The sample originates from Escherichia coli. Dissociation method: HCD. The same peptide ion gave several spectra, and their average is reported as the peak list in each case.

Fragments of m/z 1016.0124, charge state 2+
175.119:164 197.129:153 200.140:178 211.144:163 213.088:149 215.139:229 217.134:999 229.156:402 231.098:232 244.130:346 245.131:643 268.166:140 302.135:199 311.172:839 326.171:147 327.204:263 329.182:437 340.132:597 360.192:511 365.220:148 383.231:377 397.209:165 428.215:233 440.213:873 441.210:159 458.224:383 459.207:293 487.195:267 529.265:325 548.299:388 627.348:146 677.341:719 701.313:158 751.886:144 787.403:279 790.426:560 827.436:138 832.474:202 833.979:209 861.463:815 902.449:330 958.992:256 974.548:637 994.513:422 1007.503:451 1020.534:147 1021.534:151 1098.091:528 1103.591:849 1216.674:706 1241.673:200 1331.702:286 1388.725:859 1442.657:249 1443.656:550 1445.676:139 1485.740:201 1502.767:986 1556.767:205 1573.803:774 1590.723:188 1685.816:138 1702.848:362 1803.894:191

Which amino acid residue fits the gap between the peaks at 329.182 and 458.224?
Here the gap is 129.042, a match for glutamate (E) with its residue mass of 129.043.

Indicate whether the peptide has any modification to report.
Modified: yes (carbamylation on the N-terminus).

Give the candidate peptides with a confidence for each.
(carb)-ALTEANGDIELAIENMRK
ID confidence: 99%

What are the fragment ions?
197.129 is int(LT-H2O) | 200.140 is a2 | 213.088 is int(TE-H2O) | 215.139 is int(LT) | 231.098 is int(TE) | 302.135 is int(TEA) | 311.172 is b3-H2O | 329.182 is b3 | 428.215 is int(AIEN) | 440.213 is b4-H2O | 441.210 is b4-H2O iso1 | 458.224 is b4 | 529.265 is b5 | 548.299 is y4 | 677.341 is y5 | 751.886 is y13²⁺ | 787.403 is y14²⁺ | 790.426 is y6 | 861.463 is y7 | 902.449 is y16²⁺ | 958.992 is y17²⁺ | 974.548 is y8 | 1007.503 is parent-NH3²⁺ | 1103.591 is y9 | 1216.674 is y10 | 1331.702 is y11 | 1388.725 is y12 | 1485.740 is y13-NH3 | 1502.767 is y13 | 1556.767 is y14-NH3 | 1573.803 is y14 | 1685.816 is y15-NH3 | 1702.848 is y15 | 1803.894 is y16

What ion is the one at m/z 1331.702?
It is y11 at m/z 1331.702: the last 11 residues (DIELAIENMRK), charge 1+.

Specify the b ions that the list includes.
b3, b4 and b5.

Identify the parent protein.
Elongation factor Ts (tsf, P0A6P1), residues 26 to 43.